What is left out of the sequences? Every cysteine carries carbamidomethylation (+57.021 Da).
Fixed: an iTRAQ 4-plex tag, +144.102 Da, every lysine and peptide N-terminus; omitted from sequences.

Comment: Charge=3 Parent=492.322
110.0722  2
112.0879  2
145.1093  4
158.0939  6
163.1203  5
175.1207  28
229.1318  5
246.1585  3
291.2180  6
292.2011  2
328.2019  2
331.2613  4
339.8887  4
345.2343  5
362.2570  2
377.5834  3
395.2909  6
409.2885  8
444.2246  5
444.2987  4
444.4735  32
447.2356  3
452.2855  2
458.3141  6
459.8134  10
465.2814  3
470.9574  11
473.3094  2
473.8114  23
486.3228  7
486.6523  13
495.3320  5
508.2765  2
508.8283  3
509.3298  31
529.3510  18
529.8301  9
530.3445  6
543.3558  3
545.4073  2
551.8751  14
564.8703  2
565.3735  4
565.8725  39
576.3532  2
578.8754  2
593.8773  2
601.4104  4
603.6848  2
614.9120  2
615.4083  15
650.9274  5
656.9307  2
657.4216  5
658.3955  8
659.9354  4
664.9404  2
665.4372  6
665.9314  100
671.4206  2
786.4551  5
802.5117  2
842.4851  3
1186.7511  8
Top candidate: KKQEALVAR (prob. 99%)
Modified residues: only the fixed ones
Molecular formula: C57[13C]9H119N18[15N]3O16
Calculated mass: 1473.9357 Da
Matched intensity: 44%
Bond coverage: 8 of 8
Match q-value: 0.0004
Source protein: Spectrin alpha chain, non-erythrocytic 1 (SPTAN1, Q13813)
Location: 757-765
Species: Homo sapiens
Residues whose order the peaks leave open: none
Interpreted peaks: 112.0879 (immonium R-NH3), 145.1093 (cleaved tag), 158.0939 (y1-NH3), 175.1207 (y1), 229.1318 (y2-NH3), 246.1585 (y2), 328.2019 (y3-NH3), 409.2885 (b3^2), 458.3141 (y4), 473.8114 (b4^2), 486.3228 (precursor-H2O^3), 486.6523 (precursor-NH3^3), 509.3298 (b5^2), 529.3510 (y5), 529.8301 (y8^2), 565.8725 (b6^2), 615.4083 (b7^2), 650.9274 (b8^2), 658.3955 (y6), 786.4551 (y7)

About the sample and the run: The sample was obtained from Homo sapiens. Experimental condition: strain: HCT116; material: cells; health: colorectal cancer; itraq mix: metastatic clone (116, 117) vs non-metastatic parent clone (114, 115). The enzyme used for digestion was trypsin. Mass spectrometer used: LTQ Orbitrap Velos.